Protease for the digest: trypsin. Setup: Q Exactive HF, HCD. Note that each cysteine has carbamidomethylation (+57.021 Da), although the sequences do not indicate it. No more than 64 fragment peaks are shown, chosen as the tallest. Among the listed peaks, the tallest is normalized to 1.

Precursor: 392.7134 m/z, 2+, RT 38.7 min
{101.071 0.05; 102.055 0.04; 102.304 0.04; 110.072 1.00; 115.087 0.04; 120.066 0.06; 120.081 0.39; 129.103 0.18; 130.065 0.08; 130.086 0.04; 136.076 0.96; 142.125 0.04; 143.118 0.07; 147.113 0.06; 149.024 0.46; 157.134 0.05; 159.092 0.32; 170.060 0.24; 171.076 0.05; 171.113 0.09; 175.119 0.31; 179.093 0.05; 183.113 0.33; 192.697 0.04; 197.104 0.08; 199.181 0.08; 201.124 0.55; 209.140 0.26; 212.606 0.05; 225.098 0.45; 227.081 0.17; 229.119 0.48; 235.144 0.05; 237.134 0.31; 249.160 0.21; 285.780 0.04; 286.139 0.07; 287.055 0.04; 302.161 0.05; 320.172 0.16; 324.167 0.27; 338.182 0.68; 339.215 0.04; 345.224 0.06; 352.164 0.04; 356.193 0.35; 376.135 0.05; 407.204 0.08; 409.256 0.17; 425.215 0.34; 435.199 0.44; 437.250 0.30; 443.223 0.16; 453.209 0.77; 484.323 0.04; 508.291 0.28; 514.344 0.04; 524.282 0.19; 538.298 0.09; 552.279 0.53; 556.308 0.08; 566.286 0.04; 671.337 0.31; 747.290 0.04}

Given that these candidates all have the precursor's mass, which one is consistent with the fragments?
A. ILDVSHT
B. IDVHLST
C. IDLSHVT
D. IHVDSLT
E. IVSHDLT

Choice C, IDLSHVT. Count of matched b and y ions: 3 for A, 4 for B, 7 for C, 3 for D and 4 for E.

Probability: 99%
Ion assignments:
mz,ion
102.055,y1-18
110.072,immonium H
120.066,y1
201.124,a2
229.119,b2
324.167,int(SHV)
338.182,y3-18
356.193,y3
425.215,y4-18
437.250,int(LSHV)
443.223,y4
453.209,int(DLSH)
538.298,y5-18
556.308,y5
566.286,b5
671.337,y6